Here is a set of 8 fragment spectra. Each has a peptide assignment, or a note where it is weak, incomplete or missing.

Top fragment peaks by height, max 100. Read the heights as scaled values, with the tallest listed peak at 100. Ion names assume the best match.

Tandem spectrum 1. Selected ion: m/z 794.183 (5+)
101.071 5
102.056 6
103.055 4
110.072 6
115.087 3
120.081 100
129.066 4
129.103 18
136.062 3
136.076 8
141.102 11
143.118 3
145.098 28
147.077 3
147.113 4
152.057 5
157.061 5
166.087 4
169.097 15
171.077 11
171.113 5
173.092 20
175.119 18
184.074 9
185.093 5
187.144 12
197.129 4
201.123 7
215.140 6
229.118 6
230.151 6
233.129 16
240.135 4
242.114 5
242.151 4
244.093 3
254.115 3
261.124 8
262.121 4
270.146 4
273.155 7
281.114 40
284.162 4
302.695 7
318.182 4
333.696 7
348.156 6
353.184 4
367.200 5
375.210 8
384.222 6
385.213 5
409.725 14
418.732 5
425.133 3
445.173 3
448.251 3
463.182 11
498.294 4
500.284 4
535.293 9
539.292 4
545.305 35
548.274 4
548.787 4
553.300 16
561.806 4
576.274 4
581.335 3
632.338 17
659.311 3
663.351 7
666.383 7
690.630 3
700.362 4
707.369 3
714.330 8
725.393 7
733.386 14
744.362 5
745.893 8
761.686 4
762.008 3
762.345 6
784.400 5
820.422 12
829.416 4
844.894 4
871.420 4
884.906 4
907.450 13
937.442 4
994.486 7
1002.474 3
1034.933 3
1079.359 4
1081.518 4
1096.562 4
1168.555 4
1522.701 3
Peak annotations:
175.119: y1
448.251: y4
545.305: y5
273.155: y5^2
632.338: y6
733.386: y7
367.200: y7^2
820.422: y8
907.450: y9
994.486: y10
1081.518: y11
1168.555: y12
173.092: b2
270.146: b3
725.393: b8
1522.701: y16-98
707.369: b8-18
145.098: a2
242.151: a3
240.135: int(APA)
348.156: int(PYS)
353.184: int(PAPS)
463.182: int(PYSD)
498.294: int(PSSII)
553.300: int(PAPSSI)
102.056: imm E
136.076: imm Y
Match: TAPAPSSIITSAPYSDLTETLTKS[+79.9663]PTSSSSSSTSPATTR picked at isotope +1 - 0.35; else TAPAPSSIITS[+79.9663]APYSDLTETLTKSPTSSSSSSTSPATTR picked at isotope +1 - 0.10; else TAPAPSSIITSAPYSDLTETLTKSPTS[+79.9663]SSSSSTSPATTR picked at isotope +1 - 0.05; else TAPAPSSIIT[+79.9663]SAPYSDLTETLTKSPTSSSSSSTSPATTR picked at isotope +1 - 0.05
The peaks do not settle the modification site.

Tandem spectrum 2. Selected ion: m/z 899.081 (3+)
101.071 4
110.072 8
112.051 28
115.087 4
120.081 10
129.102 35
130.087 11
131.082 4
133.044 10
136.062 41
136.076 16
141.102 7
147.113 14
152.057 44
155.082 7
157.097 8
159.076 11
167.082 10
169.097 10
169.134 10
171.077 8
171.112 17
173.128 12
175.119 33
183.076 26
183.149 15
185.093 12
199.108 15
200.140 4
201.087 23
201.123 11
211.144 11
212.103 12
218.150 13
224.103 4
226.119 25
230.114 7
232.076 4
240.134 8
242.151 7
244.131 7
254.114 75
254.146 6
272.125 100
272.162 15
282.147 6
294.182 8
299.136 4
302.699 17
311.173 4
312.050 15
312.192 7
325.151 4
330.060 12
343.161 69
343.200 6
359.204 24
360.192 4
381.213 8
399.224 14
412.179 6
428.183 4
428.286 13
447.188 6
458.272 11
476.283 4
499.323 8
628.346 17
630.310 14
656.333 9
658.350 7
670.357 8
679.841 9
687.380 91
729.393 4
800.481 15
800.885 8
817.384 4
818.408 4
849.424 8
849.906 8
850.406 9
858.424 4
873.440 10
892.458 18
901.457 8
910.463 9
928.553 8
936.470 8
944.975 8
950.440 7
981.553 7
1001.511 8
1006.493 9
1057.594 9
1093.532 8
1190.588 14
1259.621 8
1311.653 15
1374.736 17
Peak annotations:
175.119: y1
359.204: y3
458.272: y4
658.350: y6
873.440: y8
656.333: y13^2
199.108: b2
312.192: b3
399.224: b4
818.408: y17-98^2
294.182: b3-18
381.213: b4-18
171.112: a2
101.071: imm Q
Match: TPLSPLS[+79.9663]GKSS[+79.9663]PAPGGVQSQAEVPSR picked at isotope +1 - 0.45; else TPLSPLSGKS[+79.9663]S[+79.9663]PAPGGVQSQAEVPSR picked at isotope +1 - 0.10; else TPLSPLS[+79.9663]GKS[+79.9663]SPAPGGVQSQAEVPSR picked at isotope +1 - 0.10; else TPLS[+79.9663]PLSGKSS[+79.9663]PAPGGVQSQAEVPSR picked at isotope +1 - 0.05
The peaks do not settle the modification site.

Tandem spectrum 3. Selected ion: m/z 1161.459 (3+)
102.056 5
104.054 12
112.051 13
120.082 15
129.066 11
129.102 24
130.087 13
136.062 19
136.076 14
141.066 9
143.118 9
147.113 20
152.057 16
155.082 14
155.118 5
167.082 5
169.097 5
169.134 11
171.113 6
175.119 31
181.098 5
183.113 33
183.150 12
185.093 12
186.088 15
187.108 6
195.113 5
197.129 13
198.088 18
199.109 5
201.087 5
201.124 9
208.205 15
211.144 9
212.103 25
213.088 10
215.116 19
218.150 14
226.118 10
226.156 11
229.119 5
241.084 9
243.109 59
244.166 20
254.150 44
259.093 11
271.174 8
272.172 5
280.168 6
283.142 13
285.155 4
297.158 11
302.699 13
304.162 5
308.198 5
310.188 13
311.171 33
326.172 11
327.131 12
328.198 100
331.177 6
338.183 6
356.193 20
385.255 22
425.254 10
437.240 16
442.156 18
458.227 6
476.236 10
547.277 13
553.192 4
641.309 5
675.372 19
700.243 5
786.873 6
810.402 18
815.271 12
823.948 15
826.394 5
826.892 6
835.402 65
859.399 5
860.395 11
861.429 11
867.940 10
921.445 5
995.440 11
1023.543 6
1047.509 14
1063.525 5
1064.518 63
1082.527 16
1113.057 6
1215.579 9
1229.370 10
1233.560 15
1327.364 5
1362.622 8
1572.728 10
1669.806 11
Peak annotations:
147.113: y1
218.150: y2
476.236: y4
547.277: y5
675.372: y6
338.183: y6^2
861.429: y8
1047.509: y10
1233.560: y12
1362.622: y13
1572.728: y15
786.873: y15^2
1669.806: y16
835.402: y16^2
186.088: b3
243.109: b4
356.193: b5
129.102: y1-18
130.087: y1-17
201.124: y2-17
458.227: y4-18
826.394: y16-18^2
826.892: y16-17^2
215.116: a4
328.198: a5
212.103: int(PGG)
308.198: int(PPL)
327.131: int(PGGD)
437.240: int(PPLE)
442.156: int(PGGDD)
102.056: imm E
104.054: imm M
Match: GGAGLPGGDDEEDS[+79.9663]DDDMPPLEGEGEADKAEEAK - 0.90
Bond coverage: 14 of 33 | Species: Neurospora crassa

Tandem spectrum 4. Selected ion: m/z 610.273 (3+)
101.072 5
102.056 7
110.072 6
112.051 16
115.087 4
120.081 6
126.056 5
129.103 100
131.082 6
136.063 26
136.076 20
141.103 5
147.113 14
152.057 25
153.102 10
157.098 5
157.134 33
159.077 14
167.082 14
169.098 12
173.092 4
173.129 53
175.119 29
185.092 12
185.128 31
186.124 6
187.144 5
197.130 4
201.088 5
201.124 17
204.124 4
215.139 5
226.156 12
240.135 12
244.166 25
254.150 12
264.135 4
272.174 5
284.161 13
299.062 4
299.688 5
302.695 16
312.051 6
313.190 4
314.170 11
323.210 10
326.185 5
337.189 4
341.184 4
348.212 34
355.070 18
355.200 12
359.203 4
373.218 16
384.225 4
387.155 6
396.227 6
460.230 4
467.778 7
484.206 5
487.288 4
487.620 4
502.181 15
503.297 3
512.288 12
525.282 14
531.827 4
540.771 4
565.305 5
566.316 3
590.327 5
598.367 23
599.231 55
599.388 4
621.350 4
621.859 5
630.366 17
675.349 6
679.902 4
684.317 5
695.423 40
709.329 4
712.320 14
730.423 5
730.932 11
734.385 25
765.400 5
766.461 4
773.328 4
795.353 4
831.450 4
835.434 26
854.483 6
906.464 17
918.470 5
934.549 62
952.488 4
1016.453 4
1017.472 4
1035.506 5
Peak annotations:
147.113: y1
244.166: y2
773.328: y6
1016.453: y9
484.206: b5
599.231: b6
712.320: b7
129.103: y1-18
226.156: y2-18
313.190: y3-98
157.098: y3-98^2
675.349: y6-98
709.329: y6-64
831.450: y8-98
918.470: y9-98
264.135: b3-18
795.353: b8-18
254.150: a3
684.317: a7
Match: PPSSDDITSGVSKM[+15.9949]S[+79.9663]PK - 0.80; else PPSSDDITSGVS[+79.9663]KM[+15.9949]SPK - 0.05
The peaks do not settle the modification site.
Species: Neurospora crassa

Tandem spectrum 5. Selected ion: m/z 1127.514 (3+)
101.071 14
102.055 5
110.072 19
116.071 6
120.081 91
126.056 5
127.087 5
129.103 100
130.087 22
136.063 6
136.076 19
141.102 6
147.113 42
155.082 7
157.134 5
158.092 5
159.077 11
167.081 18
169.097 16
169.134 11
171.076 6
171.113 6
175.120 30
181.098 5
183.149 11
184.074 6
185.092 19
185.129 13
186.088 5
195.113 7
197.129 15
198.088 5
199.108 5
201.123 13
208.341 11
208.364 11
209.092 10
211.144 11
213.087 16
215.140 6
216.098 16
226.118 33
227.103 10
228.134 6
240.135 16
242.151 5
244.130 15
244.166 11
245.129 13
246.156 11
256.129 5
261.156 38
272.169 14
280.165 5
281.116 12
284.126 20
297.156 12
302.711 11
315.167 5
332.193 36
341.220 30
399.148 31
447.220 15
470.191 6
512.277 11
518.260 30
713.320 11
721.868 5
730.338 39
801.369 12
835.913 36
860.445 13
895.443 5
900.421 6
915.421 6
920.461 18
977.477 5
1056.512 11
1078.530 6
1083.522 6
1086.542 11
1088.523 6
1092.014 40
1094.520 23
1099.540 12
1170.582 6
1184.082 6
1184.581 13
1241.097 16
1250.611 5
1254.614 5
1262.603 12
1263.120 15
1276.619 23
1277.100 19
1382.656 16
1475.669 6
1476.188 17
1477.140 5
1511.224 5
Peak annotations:
147.113: y1
261.156: y2
332.193: y3
447.220: y4
518.260: y5
730.338: y7
801.369: y8
915.421: y9
1099.540: y11
920.461: b8
129.103: y1-18
130.087: y1-17
244.130: y2-17
315.167: y3-17
1086.542: b10-98
721.868: b13-98^2
835.913: b15-98^2
1092.014: b19-98^2
1184.082: b21-98^2
1241.097: b22-98^2
1276.619: b23-98^2
1382.656: b25-98^2
1094.520: prec-98^3
141.102: int(AP-28)
157.134: int(AI-28)
158.092: int(NA-28)
169.097: int(AP)
185.092: int(PD-28)
185.129: int(AI)
186.088: int(NA)
198.088: int(SQ-18)
201.123: int(LS)
213.087: int(PD)
216.098: int(SQ)
228.134: int(IN)
242.151: int(QL)
284.126: int(APD)
470.191: int(PDADA)
101.071: imm Q
102.055: imm E
120.081: imm F
136.076: imm Y
1184.581: b21-98^2 M+1
Match: FSSQLSNRPS[+79.9663]AERLDYFSDAINAPDADANK picked at isotope +1 - 0.55; else FSS[+79.9663]QLSNRPSAERLDYFSDAINAPDADANK picked at isotope +1 - 0.15; else FS[+79.9663]SQLSNRPSAERLDYFSDAINAPDADANK picked at isotope +1 - 0.10; else FSSQLS[+79.9663]NRPSAERLDYFSDAINAPDADANK picked at isotope +1 - 0.05
The peaks do not settle the modification site.
Species: Neurospora crassa

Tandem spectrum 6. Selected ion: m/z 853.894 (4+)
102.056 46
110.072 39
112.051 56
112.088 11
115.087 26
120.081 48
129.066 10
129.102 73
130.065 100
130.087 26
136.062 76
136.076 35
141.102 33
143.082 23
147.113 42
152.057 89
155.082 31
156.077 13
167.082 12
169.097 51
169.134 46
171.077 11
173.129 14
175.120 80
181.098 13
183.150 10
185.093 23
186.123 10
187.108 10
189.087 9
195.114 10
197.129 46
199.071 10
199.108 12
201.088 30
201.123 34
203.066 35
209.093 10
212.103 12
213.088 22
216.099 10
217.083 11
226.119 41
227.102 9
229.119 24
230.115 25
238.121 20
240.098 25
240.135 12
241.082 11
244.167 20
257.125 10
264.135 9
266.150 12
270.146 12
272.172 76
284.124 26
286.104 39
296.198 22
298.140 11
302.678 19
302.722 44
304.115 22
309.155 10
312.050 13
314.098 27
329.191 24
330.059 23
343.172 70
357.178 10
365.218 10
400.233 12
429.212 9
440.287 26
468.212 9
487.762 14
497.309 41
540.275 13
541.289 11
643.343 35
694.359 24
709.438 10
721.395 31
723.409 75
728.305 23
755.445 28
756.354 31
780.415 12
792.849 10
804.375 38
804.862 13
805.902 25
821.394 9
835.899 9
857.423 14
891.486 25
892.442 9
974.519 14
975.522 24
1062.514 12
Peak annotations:
147.113: y1
440.287: y4
497.309: y5
723.409: y7
257.125: b2
129.102: y1-18
130.087: y1-17
240.098: b2-17
102.056: imm E
Match: QQET[+79.9663]NGEKAESETPAPVVEAEESPAPEGPPVK picked at isotope +1 - 0.30; else QQETNGEKAESET[+79.9663]PAPVVEAEESPAPEGPPVK picked at isotope +1 - 0.15; else QQETNGEKAES[+79.9663]ETPAPVVEAEESPAPEGPPVK picked at isotope +1 - 0.10; else QQETNGEKAESETPAPVVEAEES[+79.9663]PAPEGPPVK picked at isotope +1 - 0.05
The peaks do not settle the modification site.

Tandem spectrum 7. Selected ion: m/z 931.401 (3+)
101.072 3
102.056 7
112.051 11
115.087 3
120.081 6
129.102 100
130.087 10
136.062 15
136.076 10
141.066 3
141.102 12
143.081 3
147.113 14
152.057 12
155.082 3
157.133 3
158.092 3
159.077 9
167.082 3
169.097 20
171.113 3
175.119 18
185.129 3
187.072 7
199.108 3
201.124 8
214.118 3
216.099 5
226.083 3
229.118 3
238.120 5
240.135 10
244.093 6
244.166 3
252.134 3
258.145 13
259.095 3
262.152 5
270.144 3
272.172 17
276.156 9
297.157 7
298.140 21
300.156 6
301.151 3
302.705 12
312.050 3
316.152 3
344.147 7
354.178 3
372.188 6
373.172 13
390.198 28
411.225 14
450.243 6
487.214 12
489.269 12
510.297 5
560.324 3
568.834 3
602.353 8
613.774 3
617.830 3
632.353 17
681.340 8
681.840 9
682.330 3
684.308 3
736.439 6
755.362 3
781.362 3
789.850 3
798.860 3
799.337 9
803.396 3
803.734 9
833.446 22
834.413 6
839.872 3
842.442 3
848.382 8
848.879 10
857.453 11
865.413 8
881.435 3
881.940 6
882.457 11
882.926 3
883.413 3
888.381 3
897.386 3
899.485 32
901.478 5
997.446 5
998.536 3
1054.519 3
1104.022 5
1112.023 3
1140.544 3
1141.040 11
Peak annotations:
147.113: y1
276.156: y2
390.198: y3
489.269: y4
602.353: y5
899.485: y8
450.243: y8^2
839.872: y15^2
187.072: b2
372.188: b4
487.214: b5
129.102: y1-18
130.087: y1-17
258.145: y2-18
373.172: y3-17
882.457: y8-17
297.157: b3-18
298.140: b3-17
354.178: b4-18
613.774: b13-98^2
897.386: b18-98^2
159.077: a2
216.099: int(AGS)
301.151: int(KGD)
411.225: int(PAEL)
102.056: imm E
Match: GEKGDSS[+79.9663]AGSRPDSAT[+79.9663]EVPAELVNEK picked at isotope +2 - 0.20; else GEKGDS[+79.9663]SAGSRPDSAT[+79.9663]EVPAELVNEK picked at isotope +2 - 0.20; else GEKGDSS[+79.9663]AGSRPDS[+79.9663]ATEVPAELVNEK picked at isotope +2 - 0.15; else GEKGDSSAGS[+79.9663]RPDSAT[+79.9663]EVPAELVNEK picked at isotope +2 - 0.10
The peaks do not settle the modification site.

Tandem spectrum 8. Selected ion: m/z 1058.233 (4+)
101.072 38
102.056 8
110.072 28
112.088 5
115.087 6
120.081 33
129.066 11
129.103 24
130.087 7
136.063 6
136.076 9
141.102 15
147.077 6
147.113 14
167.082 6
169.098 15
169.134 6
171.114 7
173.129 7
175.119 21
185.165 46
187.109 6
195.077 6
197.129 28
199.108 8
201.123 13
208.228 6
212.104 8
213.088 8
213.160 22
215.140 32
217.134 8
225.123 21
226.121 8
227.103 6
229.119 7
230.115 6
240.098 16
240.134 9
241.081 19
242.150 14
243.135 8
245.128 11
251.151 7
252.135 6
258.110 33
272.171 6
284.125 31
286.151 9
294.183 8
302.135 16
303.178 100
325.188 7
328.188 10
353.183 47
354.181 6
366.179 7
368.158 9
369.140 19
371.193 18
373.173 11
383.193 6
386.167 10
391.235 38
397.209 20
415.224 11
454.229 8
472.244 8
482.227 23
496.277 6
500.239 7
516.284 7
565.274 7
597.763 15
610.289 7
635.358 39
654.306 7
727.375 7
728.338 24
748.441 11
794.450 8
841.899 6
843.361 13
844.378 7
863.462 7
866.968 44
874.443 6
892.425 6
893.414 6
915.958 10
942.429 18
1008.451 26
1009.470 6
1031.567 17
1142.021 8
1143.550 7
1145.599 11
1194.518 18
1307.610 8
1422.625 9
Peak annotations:
175.119: y1
303.178: y2
565.274: y4
728.338: y5
843.361: y6
942.429: y7
1194.518: y9
597.763: y9^2
1307.610: y10
654.306: y10^2
1422.625: y11
841.899: y13^2
1142.021: y19^2
243.135: b2
371.193: b3
500.239: b4
286.151: y2-17
225.123: b2-18
353.183: b3-18
482.227: b4-18
610.289: b5-18
102.056: a1
215.140: a2
472.244: a4
366.179: int(DLH)
368.158: int(QEQ-18)
386.167: int(QEQ)
101.072: imm Q
110.072: imm H
112.088: imm R-17
120.081: imm F
136.076: imm Y
Match: ELQEQIESQQIARS[+79.9663]PEPTATDDFLDLHDVDYFDQR picked at isotope +1 - 0.50; else ELQEQIES[+79.9663]QQIARSPEPTATDDFLDLHDVDYFDQR picked at isotope +1 - 0.35
The peaks do not settle the modification site.
Species: Neurospora crassa

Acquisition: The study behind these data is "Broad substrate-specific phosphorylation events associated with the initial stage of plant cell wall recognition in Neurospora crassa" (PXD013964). Sampled organism(s): Neurospora crassa. Proteolytic enzyme: trypsin. Spectra from Q Exactive.